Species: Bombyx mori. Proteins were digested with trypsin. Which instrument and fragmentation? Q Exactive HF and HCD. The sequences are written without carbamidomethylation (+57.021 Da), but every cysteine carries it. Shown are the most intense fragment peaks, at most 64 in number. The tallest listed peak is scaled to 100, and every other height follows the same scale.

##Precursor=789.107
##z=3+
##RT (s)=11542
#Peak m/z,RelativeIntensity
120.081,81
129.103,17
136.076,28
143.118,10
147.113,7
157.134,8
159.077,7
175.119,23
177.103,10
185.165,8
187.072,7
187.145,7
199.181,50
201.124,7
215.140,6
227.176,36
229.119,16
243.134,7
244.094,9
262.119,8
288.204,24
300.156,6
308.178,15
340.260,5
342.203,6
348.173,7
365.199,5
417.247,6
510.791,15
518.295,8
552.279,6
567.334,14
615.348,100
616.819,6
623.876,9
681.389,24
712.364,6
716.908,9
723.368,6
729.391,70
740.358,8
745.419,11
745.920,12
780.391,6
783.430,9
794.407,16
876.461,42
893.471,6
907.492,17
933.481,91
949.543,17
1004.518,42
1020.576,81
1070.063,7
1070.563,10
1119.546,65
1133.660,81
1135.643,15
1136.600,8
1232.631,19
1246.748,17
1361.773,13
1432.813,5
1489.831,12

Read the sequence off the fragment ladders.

Taking the precursor at m/z 789.107 with its charge of 3+, we get a neutral mass of 2364.299 Da.

Starting from water plus a proton (19.018), the y series reads from the C-terminus:
y1 175.119: +156.101 = R
y2 288.204: +113.085 = L/I
y3 417.247: +129.043 = E
y4 518.295: +101.048 = T
y5 615.348: +97.053 = P
y6 729.391: +114.043 = N
y7 876.461: +147.070 = F
y8 933.481: +57.020 = G
y9 1004.518: +71.037 = A
y10 1119.546: +115.028 = D
y11 1232.631: +113.085 = L/I
From: last y ion; to: whole peptide (MH+); difference: 1132.68 = an unresolved gap

b ions in order from the N-terminus, measured from a proton (1.007):
b2 227.176: +226.169 = possibly L/I + L/I
b3 340.260: +113.084 = L/I
b ion 949.543: +609.283 = an unresolved gap
b ion 1020.576: +71.033 = A
b ion 1133.660: +113.084 = L/I
b ion 1246.748: +113.088 = L/I
b ion 1361.773: +115.025 = D
b ion 1432.813: +71.040 = A
b ion 1489.831: +57.018 = G

Combined: {226.169}L{609.283}ALLDAGFNPTELR. These steps give only the mass of each gap. I and L are not distinguished.

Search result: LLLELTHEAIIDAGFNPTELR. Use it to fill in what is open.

The gap of 226.169 is LL, calculated 226.168.
The gap of 609.283 is ELTHE, calculated 609.276.
Whole peptide: calculated 2364.269 Da, measured 2364.299.

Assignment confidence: high
Peak assignments: y5 615.348, y8 933.481, immonium F 120.081, b10 1133.660, b9 1020.576, y6 729.391, y10 1119.546, a2 199.181, y7 876.461, y9 1004.518, b2 227.176, y2 288.204, b12 2+ 681.389, y1 175.119, y11 1232.631, b11 1246.748, b8 949.543, internal ID 229.119, y5 2+ 308.178, b9 2+ 510.791, b10 2+ 567.334, b12 1361.773, b14 1489.831, b14 2+ M+1 745.920, b14 2+ 745.419, y19 2+ M+1 1070.563, internal DAG 244.094, precursor-NH3 3+ 783.430, b13 2+ 716.908, b11 2+ 623.876, internal FN 262.119, y4 518.295, internal DA-CO 159.077, internal LE 243.134, internal ID-CO 201.124, y19 2+ 1070.063, internal DA 187.072, internal LT-CO 187.145, internal IDA 300.156, y11 2+ 616.819, internal LT 215.140, y3 417.247, y6-NH3 712.364, internal IID 342.203, y6 2+ 365.199, b13 1432.813, b3 340.260